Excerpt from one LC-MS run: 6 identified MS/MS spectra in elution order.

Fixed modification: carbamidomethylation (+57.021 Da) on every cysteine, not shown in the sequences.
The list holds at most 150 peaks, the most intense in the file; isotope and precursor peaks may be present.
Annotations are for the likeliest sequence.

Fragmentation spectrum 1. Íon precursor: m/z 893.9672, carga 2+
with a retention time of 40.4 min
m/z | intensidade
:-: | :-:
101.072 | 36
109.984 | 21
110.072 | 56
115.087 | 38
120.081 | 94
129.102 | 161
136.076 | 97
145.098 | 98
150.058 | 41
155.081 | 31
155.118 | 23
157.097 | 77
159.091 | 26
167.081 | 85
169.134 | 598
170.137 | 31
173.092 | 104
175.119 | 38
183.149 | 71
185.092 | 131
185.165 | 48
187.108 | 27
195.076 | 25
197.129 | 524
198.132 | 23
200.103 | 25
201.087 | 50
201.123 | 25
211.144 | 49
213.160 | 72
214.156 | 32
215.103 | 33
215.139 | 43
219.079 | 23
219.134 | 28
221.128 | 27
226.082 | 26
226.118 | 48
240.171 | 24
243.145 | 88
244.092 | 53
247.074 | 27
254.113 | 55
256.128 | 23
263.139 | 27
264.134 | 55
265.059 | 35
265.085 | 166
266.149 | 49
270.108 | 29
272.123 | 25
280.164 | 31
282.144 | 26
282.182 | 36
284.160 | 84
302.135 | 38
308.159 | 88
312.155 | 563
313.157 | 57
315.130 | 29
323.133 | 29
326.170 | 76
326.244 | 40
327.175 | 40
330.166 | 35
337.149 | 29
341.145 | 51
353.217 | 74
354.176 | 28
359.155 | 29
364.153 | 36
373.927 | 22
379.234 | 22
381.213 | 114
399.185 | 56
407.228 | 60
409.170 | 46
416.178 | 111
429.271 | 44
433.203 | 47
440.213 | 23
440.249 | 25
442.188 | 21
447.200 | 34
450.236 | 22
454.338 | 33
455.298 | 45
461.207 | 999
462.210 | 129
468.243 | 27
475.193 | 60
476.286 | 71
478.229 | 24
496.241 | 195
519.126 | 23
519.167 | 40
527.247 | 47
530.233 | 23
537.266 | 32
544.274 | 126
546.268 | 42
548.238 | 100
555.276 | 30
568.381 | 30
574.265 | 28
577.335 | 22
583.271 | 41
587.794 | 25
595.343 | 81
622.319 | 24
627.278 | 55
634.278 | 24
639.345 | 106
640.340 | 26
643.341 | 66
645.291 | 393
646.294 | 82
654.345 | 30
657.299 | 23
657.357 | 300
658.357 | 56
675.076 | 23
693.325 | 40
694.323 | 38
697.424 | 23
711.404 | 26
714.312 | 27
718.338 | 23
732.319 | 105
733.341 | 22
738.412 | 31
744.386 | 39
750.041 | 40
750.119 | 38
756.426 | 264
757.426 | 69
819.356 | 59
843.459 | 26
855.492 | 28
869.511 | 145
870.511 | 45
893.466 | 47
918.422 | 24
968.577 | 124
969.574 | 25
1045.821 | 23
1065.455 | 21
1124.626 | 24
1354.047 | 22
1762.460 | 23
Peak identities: y1 = 150.058 | y2 = 265.085 | y3 = 364.153 | y4 = 461.207 | y5 = 548.238 | y6 = 645.291 | y7 = 732.319 | y8 = 819.356 | y9 = 918.422 | b2 = 173.092 | b3 = 302.135 | b4 = 416.178 | b5 = 544.274 | b6 = 657.357 | b7 = 756.426 | b8 = 869.511 | b9 = 968.577 | y2-H2O = 247.074 | y5-H2O = 530.233 | y6-H2O = 627.278 | y7-H2O = 714.312 | b2-H2O = 155.081 | b5-NH3 = 527.247 | b6-H2O = 639.345 | b7-H2O = 738.412 | b11-H2O = 1124.626 | a2 = 145.098 | int SSP-H2O = 254.113 | int PSP-H2O = 264.134 | int SPV-H2O = 266.149 | int SSP = 272.123 | int PSP = 282.144 | int SPV = 284.160 | int PVD = 312.155 | int AEN = 315.130 | int IVI = 326.244 | int SSPS = 359.155 | int PSPV = 381.213 | int SPVD = 399.185 | int KIVI = 454.338 | int NKIV = 455.298 | int PSPVD = 496.241 | int PVD iso1 = 313.157 | y4 iso1 = 462.210 | y6 iso1 = 646.294 | b6 iso1 = 658.357 | b7 iso1 = 757.426 | b8 iso1 = 870.511 | b9 iso1 = 969.574
Peptide matches:
- TAENKIVIVSSPSPVDM (0.99)

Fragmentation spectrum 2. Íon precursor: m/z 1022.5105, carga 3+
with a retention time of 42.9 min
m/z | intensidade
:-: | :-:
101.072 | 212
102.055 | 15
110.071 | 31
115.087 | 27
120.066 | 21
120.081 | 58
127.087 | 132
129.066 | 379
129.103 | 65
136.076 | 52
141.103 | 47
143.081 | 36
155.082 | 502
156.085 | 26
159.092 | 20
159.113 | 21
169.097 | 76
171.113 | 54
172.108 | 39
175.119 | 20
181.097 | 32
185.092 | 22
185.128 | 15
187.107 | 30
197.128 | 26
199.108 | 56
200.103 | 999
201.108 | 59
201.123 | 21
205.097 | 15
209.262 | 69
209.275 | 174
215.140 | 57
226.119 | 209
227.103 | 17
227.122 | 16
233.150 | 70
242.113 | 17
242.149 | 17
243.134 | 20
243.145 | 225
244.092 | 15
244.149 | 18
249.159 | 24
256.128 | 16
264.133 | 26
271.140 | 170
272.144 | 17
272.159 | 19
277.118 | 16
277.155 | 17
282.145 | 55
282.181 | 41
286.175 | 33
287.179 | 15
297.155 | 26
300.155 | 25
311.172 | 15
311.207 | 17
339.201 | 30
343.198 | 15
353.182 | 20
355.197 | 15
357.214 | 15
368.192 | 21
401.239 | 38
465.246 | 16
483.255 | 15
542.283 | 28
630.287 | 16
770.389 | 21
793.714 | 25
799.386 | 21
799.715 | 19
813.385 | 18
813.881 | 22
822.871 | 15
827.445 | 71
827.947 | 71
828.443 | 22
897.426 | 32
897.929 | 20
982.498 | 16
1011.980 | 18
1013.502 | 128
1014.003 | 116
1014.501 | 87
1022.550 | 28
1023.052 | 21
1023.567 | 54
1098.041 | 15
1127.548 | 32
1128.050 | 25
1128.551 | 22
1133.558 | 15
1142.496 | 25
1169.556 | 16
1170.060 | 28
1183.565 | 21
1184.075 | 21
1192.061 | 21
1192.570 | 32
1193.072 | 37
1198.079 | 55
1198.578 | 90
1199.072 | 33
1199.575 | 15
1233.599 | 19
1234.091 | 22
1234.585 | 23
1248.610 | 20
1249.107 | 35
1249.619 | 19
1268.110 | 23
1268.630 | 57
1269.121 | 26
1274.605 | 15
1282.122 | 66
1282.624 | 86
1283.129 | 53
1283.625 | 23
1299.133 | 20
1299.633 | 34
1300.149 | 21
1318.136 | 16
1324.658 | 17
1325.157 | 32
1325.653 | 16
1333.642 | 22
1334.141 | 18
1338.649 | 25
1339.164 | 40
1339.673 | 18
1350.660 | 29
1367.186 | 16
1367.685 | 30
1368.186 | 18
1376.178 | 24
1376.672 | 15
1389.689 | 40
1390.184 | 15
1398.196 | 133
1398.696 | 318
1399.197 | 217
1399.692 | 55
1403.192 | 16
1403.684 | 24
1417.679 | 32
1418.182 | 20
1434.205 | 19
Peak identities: y1 = 120.066 | y2 = 233.150 | y4 = 401.239 | y17^2+ = 827.445 | y20^2+ = 1013.502 | y22^2+ = 1127.548 | y24^2+ = 1248.610 | y25^2+ = 1299.133 | y27^2+ = 1398.196 | b2 = 129.066 | b3 = 200.103 | b4 = 271.140 | b5 = 368.192 | y1-H2O = 102.055 | y2-H2O = 215.140 | y3-H2O = 286.175 | y23-NH3^2+ = 1183.565 | y27-NH3^2+ = 1389.689 | a2 = 101.072 | a3 = 172.108 | a4 = 243.145 | int AA-CO = 115.087 | int PG-CO = 127.087 | int AP-CO = 141.103 | int AA = 143.081 | int PG = 155.082 | int SV-CO = 159.113 | int AP = 169.097 | int PT-CO = 171.113 | int PT-H2O = 181.097 | int AL = 185.128 | int SV = 187.107 | int PT = 199.108 | int GPA = 226.119 | int SGP = 242.113 | int LE = 243.134 | int PTT-H2O = 282.145 | int PAL = 282.181 | int PTT = 300.155 | int AAAP = 311.172 | int GPAL = 339.201 | int PTTLE = 542.283 | imm W = 159.092 | int PG iso1 = 156.085 | b3 iso1 = 201.108 | int GPA iso1 = 227.122 | a4 iso1 = 244.149 | b4 iso1 = 272.144 | y3-H2O iso1 = 287.179 | y17^2+ iso1 = 827.947 | y17^2+ iso2 = 828.443 | y20^2+ iso1 = 1014.003 | y20^2+ iso2 = 1014.501 | y22^2+ iso1 = 1128.050 | y22^2+ iso2 = 1128.551 | y23-NH3^2+ iso1 = 1184.075 | y24^2+ iso1 = 1249.107 | y24^2+ iso2 = 1249.619 | y25^2+ iso1 = 1299.633 | y27-NH3^2+ iso1 = 1390.184 | y27^2+ iso1 = 1398.696 | y27^2+ iso2 = 1399.197 | y27^2+ iso3 = 1399.692
Peptide matches:
- GAAAPTTLEIDCPDRRPGWSVGGVGSGPALT (0.90)

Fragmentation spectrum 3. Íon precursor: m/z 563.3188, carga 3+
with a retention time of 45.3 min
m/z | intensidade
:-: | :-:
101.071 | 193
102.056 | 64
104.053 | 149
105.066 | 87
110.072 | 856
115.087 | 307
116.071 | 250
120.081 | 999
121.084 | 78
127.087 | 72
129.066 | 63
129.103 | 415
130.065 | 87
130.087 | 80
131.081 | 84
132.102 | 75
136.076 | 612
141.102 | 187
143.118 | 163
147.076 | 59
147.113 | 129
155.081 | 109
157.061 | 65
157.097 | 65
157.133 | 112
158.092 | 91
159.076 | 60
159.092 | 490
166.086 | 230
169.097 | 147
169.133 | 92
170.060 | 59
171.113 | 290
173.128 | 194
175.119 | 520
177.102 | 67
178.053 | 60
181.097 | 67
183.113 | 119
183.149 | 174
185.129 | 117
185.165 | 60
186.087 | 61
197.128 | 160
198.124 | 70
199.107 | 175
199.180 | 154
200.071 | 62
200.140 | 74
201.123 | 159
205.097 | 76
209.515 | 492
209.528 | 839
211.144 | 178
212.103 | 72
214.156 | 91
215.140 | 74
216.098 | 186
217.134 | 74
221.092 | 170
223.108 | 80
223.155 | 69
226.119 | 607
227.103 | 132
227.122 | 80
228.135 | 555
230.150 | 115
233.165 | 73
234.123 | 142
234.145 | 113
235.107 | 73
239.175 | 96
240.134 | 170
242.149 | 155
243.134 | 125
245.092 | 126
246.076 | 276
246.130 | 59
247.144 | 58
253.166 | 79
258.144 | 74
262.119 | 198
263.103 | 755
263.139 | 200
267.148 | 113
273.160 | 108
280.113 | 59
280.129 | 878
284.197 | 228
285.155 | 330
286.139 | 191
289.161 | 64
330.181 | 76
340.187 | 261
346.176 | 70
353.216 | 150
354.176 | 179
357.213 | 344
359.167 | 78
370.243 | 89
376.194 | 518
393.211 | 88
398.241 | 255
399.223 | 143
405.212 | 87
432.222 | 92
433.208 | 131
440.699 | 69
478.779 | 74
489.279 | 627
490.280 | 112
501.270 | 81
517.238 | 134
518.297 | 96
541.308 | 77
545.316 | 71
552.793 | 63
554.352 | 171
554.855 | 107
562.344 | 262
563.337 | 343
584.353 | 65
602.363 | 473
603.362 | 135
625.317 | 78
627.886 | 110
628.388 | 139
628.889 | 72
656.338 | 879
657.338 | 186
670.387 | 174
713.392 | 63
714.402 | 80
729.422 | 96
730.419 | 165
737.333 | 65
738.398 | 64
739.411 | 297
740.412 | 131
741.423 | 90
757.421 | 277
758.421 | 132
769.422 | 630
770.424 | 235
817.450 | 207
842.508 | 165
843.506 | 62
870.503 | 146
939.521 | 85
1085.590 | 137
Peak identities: y1 = 175.119 | y2 = 289.161 | y3 = 376.194 | y4 = 489.279 | y5 = 602.363 | y6 = 730.419 | y7 = 817.450 | b6 = 670.387 | b7 = 757.421 | b8 = 870.503 | b10 = 1085.590 | y1-NH3 = 158.092 | y3-NH3 = 359.167 | y5-H2O = 584.353 | y6-NH3 = 713.392 | b2-NH3 = 253.166 | b2-NH3^2+ = 127.087 | b7-H2O = 739.411 | b9-H2O = 939.521 | a7 = 729.422 | a8 = 842.508 | imm Q = 101.071 | imm E = 102.056 | y4 iso1 = 490.280 | y5 iso1 = 603.362 | b7-H2O iso1 = 740.412 | b7 iso1 = 758.421 | a8 iso1 = 843.506
Peptide matches:
- LRLESASLSQLLSNR selected as M+1 (0.90)

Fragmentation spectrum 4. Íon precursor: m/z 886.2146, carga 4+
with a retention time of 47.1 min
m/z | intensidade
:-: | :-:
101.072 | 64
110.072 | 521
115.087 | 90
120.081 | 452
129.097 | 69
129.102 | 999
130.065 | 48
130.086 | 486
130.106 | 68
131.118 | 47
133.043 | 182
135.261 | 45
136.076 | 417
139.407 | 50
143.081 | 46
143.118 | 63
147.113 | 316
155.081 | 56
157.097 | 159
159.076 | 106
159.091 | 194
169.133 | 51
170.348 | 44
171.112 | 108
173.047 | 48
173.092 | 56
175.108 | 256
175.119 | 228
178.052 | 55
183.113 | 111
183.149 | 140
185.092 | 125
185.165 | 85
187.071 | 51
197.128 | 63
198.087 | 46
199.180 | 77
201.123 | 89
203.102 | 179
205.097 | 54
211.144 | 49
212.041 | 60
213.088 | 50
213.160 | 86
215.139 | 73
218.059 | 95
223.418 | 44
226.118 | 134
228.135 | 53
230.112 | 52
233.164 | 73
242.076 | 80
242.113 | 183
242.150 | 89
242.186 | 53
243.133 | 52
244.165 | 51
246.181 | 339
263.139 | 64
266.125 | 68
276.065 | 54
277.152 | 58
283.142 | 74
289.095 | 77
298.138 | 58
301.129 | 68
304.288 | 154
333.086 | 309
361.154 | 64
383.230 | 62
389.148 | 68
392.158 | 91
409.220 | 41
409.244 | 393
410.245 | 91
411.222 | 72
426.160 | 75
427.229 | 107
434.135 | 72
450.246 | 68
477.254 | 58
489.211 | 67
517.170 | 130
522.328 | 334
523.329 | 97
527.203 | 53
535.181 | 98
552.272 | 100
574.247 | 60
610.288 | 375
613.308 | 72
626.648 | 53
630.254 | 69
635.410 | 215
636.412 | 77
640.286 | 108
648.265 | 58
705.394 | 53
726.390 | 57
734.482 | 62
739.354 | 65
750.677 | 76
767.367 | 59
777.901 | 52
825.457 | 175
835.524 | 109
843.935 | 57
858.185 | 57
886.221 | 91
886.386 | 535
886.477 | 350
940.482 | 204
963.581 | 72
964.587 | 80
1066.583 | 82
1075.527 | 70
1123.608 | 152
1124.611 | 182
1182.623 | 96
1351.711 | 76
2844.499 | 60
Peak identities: y1 = 175.119 | y3 = 450.246 | y4 = 613.308 | y5 = 726.390 | y6 = 825.457 | y7 = 940.482 | y9 = 1182.623 | y11^2+ = 705.394 | b2 = 171.112 | b6 = 640.286 | b7 = 739.354 | b10^2+ = 552.272 | a2 = 143.118 | imm Q = 101.072 | imm H = 110.072 | imm F = 120.081 | imm Y = 136.076 | imm W = 159.091
Peptide matches:
- IGSNMHVLNHYHQWLTSLKVNKDVLYQFR selected as M+1 (0.90)

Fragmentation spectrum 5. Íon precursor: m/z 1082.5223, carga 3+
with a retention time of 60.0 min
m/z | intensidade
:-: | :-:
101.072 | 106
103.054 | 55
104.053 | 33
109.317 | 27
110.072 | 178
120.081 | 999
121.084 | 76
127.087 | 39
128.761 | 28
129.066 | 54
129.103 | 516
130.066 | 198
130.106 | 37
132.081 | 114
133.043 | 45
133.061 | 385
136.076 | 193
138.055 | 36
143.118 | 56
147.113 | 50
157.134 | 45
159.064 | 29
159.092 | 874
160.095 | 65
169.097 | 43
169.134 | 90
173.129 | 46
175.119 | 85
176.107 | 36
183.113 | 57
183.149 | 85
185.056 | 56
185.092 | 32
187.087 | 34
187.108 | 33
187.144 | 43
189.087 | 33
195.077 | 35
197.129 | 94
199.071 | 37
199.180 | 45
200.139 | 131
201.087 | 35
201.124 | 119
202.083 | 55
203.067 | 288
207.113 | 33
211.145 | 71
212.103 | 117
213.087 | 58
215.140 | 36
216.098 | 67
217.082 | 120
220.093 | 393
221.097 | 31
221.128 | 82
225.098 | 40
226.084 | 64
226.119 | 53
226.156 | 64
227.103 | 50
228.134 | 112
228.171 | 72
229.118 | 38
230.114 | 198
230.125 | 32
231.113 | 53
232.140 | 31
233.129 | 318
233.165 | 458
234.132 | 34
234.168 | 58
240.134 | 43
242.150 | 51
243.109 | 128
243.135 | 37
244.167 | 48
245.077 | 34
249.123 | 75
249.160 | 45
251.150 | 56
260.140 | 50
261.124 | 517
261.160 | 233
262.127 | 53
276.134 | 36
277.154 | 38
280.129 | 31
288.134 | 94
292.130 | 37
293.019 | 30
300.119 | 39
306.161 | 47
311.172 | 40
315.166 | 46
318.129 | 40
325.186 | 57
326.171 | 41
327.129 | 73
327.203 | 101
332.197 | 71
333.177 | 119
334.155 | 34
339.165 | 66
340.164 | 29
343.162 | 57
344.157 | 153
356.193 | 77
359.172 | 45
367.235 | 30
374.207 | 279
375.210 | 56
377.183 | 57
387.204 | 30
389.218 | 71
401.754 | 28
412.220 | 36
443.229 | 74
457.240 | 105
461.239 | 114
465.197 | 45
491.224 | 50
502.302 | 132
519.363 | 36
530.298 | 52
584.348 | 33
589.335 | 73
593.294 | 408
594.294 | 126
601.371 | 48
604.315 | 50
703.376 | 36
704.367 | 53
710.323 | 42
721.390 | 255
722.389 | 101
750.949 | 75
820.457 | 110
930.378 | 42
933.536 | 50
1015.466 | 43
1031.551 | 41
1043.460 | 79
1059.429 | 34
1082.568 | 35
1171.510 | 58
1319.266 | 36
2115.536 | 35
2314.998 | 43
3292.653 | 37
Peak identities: y1 = 133.061 | y2 = 220.093 | y3 = 333.177 | y5 = 593.294 | y6 = 721.390 | y7 = 820.457 | y8 = 933.536 | b2 = 261.160 | b3 = 332.197 | b8 = 930.378 | b9 = 1043.460 | b12^2+ = 710.323 | y2-H2O = 202.083 | y2-NH3 = 203.067 | y3-H2O = 315.166 | y6-H2O = 703.376 | y6-NH3 = 704.367 | a2 = 233.165 | a9 = 1015.466 | int LS-CO = 173.129 | int LS-H2O = 183.113 | int TD-CO = 189.087 | int TD-H2O = 199.071 | int NI-CO = 200.139 | int LS = 201.124 | int TQ-H2O = 212.103 | int TD = 217.082 | int FT-CO = 221.128 | int KP = 226.156 | int NI = 228.134 | int VK = 228.171 | int TQ = 230.114 | int FT-H2O = 231.113 | int PY-CO = 233.129 | int LQ = 242.150 | int QN = 243.109 | int FT = 249.123 | int YL-CO = 249.160 | int HL = 251.150 | int TW-CO = 260.140 | int PY = 261.124 | int QF = 276.134 | int YL = 277.154 | int TW = 288.134 | int TDT-H2O = 300.119 | int WF-CO = 306.161 | int TDT = 318.129 | int NIV = 327.203 | int WF = 334.155 | int TQN = 344.157 | int QNI = 356.193 | int QFT-H2O = 359.172 | int PYL = 374.207 | int QFT = 377.183 | int LQF = 389.218 | int TQNI = 457.240 | int PYLS = 461.239 | int FTDT = 465.197 | int FTQN = 491.224 | int KPYL = 502.302 | imm Q = 101.072 | imm H = 110.072 | imm F = 120.081 | imm C(cam) = 133.043 | imm Y = 136.076 | imm W = 159.092 | imm F iso1 = 121.084 | imm W iso1 = 160.095 | y2 iso1 = 221.097 | int PY-CO iso1 = 234.132 | a2 iso1 = 234.168 | int PY iso1 = 262.127 | int PYL iso1 = 375.210 | y5 iso1 = 594.294 | y6 iso1 = 722.389
Peptide matches:
- FLACEGDHLQFTDTWFTQNIVKPYLSN selected as M+1 (0.95)

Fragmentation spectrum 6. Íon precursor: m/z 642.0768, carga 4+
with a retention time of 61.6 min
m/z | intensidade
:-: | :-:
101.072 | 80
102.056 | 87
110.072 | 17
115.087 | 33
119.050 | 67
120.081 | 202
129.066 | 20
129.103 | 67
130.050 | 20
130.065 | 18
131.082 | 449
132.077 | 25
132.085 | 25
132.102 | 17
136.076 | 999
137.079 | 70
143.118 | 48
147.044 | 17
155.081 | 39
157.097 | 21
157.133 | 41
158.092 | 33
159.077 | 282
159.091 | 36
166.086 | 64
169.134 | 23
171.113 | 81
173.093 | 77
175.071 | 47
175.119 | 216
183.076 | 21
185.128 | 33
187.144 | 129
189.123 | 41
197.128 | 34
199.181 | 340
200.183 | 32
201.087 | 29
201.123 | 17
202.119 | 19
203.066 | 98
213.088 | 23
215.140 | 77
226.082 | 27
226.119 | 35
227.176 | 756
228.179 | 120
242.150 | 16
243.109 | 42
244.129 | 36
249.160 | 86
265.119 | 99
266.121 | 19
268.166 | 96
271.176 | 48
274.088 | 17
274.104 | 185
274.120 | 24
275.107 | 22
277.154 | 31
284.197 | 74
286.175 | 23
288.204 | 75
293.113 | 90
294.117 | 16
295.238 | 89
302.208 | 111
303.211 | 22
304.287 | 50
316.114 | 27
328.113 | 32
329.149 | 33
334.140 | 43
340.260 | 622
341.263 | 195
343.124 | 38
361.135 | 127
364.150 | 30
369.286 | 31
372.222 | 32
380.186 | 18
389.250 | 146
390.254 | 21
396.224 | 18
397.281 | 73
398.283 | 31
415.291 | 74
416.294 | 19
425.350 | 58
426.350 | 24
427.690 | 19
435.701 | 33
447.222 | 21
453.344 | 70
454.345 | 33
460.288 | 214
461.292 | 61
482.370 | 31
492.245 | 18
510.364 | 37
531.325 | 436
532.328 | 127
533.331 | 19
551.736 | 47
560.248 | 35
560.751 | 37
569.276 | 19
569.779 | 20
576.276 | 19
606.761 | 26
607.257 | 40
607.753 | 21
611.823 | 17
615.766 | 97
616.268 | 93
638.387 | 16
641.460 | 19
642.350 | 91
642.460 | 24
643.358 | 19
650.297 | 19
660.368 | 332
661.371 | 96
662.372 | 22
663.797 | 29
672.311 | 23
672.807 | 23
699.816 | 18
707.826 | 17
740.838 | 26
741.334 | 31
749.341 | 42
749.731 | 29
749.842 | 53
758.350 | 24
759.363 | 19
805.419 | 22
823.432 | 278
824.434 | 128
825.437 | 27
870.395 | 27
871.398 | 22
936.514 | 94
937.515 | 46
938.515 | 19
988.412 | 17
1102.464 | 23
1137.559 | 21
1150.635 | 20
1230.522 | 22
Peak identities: y1 = 175.119 | y2 = 288.204 | y3 = 389.250 | y4 = 460.288 | y5 = 531.325 | y6 = 660.368 | y7 = 823.432 | y8 = 936.514 | b2 = 159.077 | b3 = 274.104 | b4 = 361.135 | b11 = 1102.464 | b11^2+ = 551.736 | b12 = 1230.522 | b12^2+ = 615.766 | b13^2+ = 672.311 | b14^2+ = 707.826 | b15^2+ = 758.350 | y1-NH3 = 158.092 | y2-NH3 = 271.176 | y3-NH3 = 372.222 | y7-H2O = 805.419 | b4-H2O = 343.124 | b12-H2O^2+ = 606.761 | b12-NH3^2+ = 607.257 | b13-NH3^2+ = 663.797 | b15-H2O^2+ = 749.341 | b15-NH3^2+ = 749.842 | a2 = 131.082 | int TA-H2O = 155.081 | int LA-CO = 157.133 | int TA = 173.093 | int DS-CO = 175.071 | int EA-H2O = 183.076 | int LA = 185.128 | int TI-CO = 187.144 | int TI-H2O = 197.128 | int IL-CO = 199.181 | int EA = 201.087 | int DS = 203.066 | int PD = 213.088 | int TI = 215.140 | int IL = 227.176 | int QL = 242.150 | int NQ = 243.109 | int DK = 244.129 | int LY-CO = 249.160 | int YE-CO = 265.119 | int LAT-H2O = 268.166 | int LY = 277.154 | int LAT = 286.175 | int YE = 293.113 | int PDD = 328.113 | int YEA = 364.150 | imm Q = 101.072 | imm E = 102.056 | imm Y = 136.076 | a2 iso1 = 132.085 | imm Y iso1 = 137.079 | int IL-CO iso1 = 200.183 | int IL iso1 = 228.179 | int YE-CO iso1 = 266.121 | b3 iso1 = 275.107 | int YE iso1 = 294.117 | y3 iso1 = 390.254 | y4 iso1 = 461.292 | y5 iso1 = 532.328 | y5 iso2 = 533.331 | b12-NH3^2+ iso1 = 607.753 | b12^2+ iso1 = 616.268 | y6 iso1 = 661.371 | y6 iso2 = 662.372 | b13^2+ iso1 = 672.807 | y7 iso1 = 824.434 | y7 iso2 = 825.437 | y8 iso1 = 937.515 | y8 iso2 = 938.515
Peptide matches:
- SADSPDDKTANQLATILYEAATLR selected as M+1 (0.99)

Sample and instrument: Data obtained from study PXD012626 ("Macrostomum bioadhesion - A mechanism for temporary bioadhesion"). The sample is from Macrostomum lignano. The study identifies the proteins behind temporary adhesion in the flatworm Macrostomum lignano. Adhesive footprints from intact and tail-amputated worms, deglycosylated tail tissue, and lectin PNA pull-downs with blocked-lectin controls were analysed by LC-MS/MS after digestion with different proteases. Sample details: strain: DV1. Enzyme: trypsin. The fragmentation method was HCD, and the measurements were made on Q Exactive.